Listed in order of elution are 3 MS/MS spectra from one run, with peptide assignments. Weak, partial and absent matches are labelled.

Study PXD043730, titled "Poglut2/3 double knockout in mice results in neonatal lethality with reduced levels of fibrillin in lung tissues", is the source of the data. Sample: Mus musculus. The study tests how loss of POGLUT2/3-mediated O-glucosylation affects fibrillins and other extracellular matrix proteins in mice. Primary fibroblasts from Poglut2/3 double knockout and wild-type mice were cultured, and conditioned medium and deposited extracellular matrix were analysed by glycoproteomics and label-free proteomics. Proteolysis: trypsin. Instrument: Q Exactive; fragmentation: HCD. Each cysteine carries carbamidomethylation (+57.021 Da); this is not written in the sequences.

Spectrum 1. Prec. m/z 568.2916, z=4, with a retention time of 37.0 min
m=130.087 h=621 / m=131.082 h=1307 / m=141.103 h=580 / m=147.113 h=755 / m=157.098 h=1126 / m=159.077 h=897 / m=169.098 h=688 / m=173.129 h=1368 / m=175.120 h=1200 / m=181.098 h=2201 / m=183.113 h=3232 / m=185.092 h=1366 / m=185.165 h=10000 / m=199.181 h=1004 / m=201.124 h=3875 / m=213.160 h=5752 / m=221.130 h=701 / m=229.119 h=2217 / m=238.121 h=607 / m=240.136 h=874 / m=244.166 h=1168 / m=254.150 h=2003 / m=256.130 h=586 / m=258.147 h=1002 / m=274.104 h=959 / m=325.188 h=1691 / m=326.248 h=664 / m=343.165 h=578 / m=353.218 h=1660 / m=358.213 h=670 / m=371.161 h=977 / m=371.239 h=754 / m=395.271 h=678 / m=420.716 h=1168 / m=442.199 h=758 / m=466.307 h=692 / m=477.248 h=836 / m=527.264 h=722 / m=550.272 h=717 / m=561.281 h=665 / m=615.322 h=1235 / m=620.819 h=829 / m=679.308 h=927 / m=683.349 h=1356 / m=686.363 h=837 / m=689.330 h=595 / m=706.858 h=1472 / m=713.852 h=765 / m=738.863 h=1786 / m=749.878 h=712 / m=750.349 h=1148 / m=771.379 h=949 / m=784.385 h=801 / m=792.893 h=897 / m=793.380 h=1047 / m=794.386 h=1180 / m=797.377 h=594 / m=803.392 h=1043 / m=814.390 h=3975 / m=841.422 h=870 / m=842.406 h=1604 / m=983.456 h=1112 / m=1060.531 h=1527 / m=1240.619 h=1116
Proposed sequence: no peptide assigned

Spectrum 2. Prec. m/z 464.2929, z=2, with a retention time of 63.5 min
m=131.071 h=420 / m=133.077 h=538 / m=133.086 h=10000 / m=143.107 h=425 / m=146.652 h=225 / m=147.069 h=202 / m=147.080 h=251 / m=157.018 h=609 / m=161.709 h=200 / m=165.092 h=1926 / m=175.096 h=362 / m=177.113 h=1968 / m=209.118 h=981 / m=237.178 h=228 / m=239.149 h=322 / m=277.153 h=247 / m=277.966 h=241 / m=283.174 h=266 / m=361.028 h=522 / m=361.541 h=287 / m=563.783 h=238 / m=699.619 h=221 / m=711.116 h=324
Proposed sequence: no reliable match

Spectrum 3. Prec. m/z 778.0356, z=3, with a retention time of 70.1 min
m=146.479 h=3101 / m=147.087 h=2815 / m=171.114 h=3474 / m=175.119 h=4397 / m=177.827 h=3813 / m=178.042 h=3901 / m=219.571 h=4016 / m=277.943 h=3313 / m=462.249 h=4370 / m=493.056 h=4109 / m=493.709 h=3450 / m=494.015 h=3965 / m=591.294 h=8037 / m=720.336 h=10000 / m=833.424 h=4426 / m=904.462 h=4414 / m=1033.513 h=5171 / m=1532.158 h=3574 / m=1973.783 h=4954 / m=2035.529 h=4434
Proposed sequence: no peptide assigned